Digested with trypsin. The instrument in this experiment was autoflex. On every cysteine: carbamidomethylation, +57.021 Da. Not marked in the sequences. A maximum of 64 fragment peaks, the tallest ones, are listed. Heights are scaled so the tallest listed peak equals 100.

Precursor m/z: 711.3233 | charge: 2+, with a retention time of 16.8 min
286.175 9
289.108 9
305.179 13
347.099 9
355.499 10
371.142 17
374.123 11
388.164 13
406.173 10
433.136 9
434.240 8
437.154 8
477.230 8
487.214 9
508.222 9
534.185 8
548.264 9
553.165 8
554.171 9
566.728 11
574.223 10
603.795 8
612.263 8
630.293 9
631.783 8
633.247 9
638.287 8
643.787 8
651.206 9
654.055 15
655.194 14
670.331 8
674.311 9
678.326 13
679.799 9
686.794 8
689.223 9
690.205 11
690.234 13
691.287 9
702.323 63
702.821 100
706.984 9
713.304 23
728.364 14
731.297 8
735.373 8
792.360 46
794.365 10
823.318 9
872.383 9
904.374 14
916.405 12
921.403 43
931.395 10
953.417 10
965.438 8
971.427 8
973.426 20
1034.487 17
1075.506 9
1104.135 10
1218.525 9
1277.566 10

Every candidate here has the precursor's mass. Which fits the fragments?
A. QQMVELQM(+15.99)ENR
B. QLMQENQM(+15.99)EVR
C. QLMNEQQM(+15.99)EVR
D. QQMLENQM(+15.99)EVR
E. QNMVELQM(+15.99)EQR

D; QQMLENQM(+15.99)EVR.

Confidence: confident
Peaks accounted for: y5 = 678.33, y6 = 792.36, y7 = 921.40, y8 = 1034.49, b3 = 388.16, b5 = 630.29, b7 = 872.38, y6-CH4SO = 728.36, y7-NH3 = 904.37, y10-H2O++ = 638.29, b3-NH3 = 371.14, precursor-H2O++ = 702.32, precursor-NH3++ = 702.82